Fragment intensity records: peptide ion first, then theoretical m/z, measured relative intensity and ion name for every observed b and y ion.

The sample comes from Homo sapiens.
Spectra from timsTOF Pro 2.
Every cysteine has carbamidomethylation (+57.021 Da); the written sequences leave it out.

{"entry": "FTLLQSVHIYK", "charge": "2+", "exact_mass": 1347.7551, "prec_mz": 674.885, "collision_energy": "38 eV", "peakList": [[249.123, 60, "b2"], [310.176, 83, "y2"], [362.207, 67, "b3"], [423.260, 75, "y3"], [560.319, 58, "y4"], [659.388, 17, "y5"], [746.420, 65, "y6"], [789.451, 40, "b7"], [874.478, 93, "y7"], [987.562, 100, "y8"], [1100.646, 37, "y9"], [1201.694, 37, "y10"]]}

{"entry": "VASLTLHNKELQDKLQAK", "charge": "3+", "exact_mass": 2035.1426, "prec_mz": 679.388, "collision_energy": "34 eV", "peakList": [[258.145, 100, "b3"], [346.208, 30, "y3"], [371.229, 70, "b4"], [459.293, 14, "y4"], [472.277, 59, "b5"], [472.282, 69, "y8²⁺"], [536.803, 16, "y9²⁺"], [547.304, 38, "b10²⁺"], [587.388, 34, "y5"], [600.851, 78, "y10²⁺"], [603.846, 64, "b11²⁺"], [657.872, 14, "y11²⁺"], [702.414, 14, "y6"], [725.388, 29, "b13²⁺"], [726.402, 40, "y12²⁺"], [782.944, 75, "y13²⁺"], [830.473, 27, "y7"], [833.468, 81, "y14²⁺"], [836.462, 34, "b8"], [890.010, 14, "y15²⁺"], [933.526, 64, "y16²⁺"], [943.557, 84, "y8"], [969.044, 82, "y17²⁺"], [1093.600, 63, "b10"]]}

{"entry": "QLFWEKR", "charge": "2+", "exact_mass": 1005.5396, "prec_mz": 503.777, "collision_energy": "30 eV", "peakList": [[303.214, 16, "y2"], [389.218, 43, "b3"], [432.257, 47, "y3"], [618.336, 19, "y4"], [765.404, 100, "y5"], [878.488, 19, "y6"]]}

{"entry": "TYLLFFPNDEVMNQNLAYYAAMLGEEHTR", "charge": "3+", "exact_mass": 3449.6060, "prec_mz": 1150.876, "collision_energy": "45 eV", "peakList": [[265.118, 62, "b2"], [378.202, 100, "b3"], [491.286, 35, "b4"], [522.251, 94, "y9²⁺"], [557.769, 45, "y10²⁺"], [638.355, 75, "b5"], [671.311, 38, "y5"], [720.832, 24, "y12²⁺"], [728.332, 21, "y6"], [785.423, 67, "b6"], [882.476, 44, "b7"], [990.965, 50, "y17²⁺"], [1043.494, 38, "y9"], [1056.485, 35, "y18²⁺"], [1114.531, 10, "y10"], [1170.541, 26, "y20²⁺"], [1228.054, 43, "y21²⁺"], [1240.589, 23, "b10"], [1277.594, 43, "y11"], [1285.076, 25, "y22²⁺"], [1333.602, 68, "y23²⁺"], [1407.136, 64, "y24²⁺"], [1440.658, 10, "y12"], [1480.671, 25, "y25²⁺"], [1511.695, 10, "y13"], [1537.213, 41, "y26²⁺"]]}

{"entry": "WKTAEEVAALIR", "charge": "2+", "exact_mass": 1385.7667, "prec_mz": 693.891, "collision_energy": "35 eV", "peakList": [[315.182, 94, "b2"], [401.287, 33, "y3"], [416.229, 61, "b3"], [472.324, 16, "y4"], [487.266, 52, "b4"], [543.361, 41, "y5"], [616.309, 50, "b5"], [642.430, 86, "y6"], [745.352, 100, "b6"], [771.472, 62, "y7"], [900.515, 41, "y8"], [971.552, 55, "y9"], [986.494, 81, "b9"], [1072.600, 89, "y10"], [1099.578, 16, "b10"], [1212.662, 16, "b11"]]}

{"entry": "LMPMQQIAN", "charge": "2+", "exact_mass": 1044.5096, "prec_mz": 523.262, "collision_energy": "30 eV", "peakList": [[245.132, 46, "b2"], [317.182, 88, "y3"], [342.185, 50, "b3"], [445.241, 75, "y4"], [473.225, 18, "b4"], [573.299, 18, "y5"], [704.340, 59, "y6"], [729.342, 39, "b6"], [801.392, 52, "y7"], [842.426, 100, "b7"]]}

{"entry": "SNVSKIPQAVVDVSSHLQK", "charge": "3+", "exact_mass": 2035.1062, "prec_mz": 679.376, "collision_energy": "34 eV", "peakList": [[301.151, 11, "b3"], [388.255, 21, "y3"], [399.727, 57, "y7²⁺"], [427.740, 42, "b8²⁺"], [463.259, 37, "b9²⁺"], [506.775, 100, "y9²⁺"], [512.793, 41, "b10²⁺"], [516.278, 11, "b5"], [525.314, 26, "y4"], [562.327, 26, "b11²⁺"], [619.841, 50, "b12²⁺"], [629.362, 22, "b6"], [669.375, 66, "b13²⁺"], [699.378, 43, "y6"], [704.383, 10, "y13²⁺"], [760.925, 36, "y14²⁺"], [798.447, 28, "y7"], [913.474, 38, "y8"], [918.023, 49, "y17²⁺"], [925.510, 53, "b9"], [945.508, 10, "b18²⁺"], [1012.542, 50, "y9"], [1024.579, 22, "b10"], [1111.611, 30, "y10"], [1123.647, 11, "b11"], [1182.648, 24, "y11"], [1407.759, 22, "y13"]]}

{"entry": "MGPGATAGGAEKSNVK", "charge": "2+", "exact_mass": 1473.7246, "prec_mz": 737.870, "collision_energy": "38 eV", "peakList": [[414.181, 57, "b5"], [586.265, 30, "b7"], [832.452, 27, "y8"], [889.474, 100, "y9"], [900.388, 92, "b11"], [960.511, 97, "y10"], [1061.559, 81, "y11"], [1132.596, 27, "y12"]]}

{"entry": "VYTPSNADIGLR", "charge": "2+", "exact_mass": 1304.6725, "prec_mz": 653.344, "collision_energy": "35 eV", "peakList": [[263.139, 20, "b2"], [288.203, 36, "y2"], [345.224, 20, "y3"], [364.187, 17, "b3"], [458.309, 93, "y4"], [573.336, 53, "y5"], [644.373, 19, "y6"], [758.416, 40, "y7"], [845.448, 8, "y8"], [942.500, 100, "y9"], [1043.548, 51, "y10"]]}

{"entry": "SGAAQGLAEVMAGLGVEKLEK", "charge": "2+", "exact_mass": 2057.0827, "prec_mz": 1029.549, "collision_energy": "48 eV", "peakList": [[389.239, 51, "y3"], [415.194, 87, "b5"], [472.215, 45, "b6"], [517.334, 93, "y4"], [585.299, 76, "b7"], [646.377, 36, "y5"], [656.336, 62, "b8"], [745.445, 58, "y6"], [785.379, 18, "b9"], [802.467, 73, "y7"], [884.447, 20, "b10"], [972.572, 18, "y9"], [1043.609, 22, "y10"], [1086.525, 82, "b12"], [1143.546, 20, "b13"], [1174.650, 100, "y11"], [1273.718, 49, "y12"], [1402.761, 20, "y13"], [1473.798, 47, "y14"], [1643.904, 20, "y16"]]}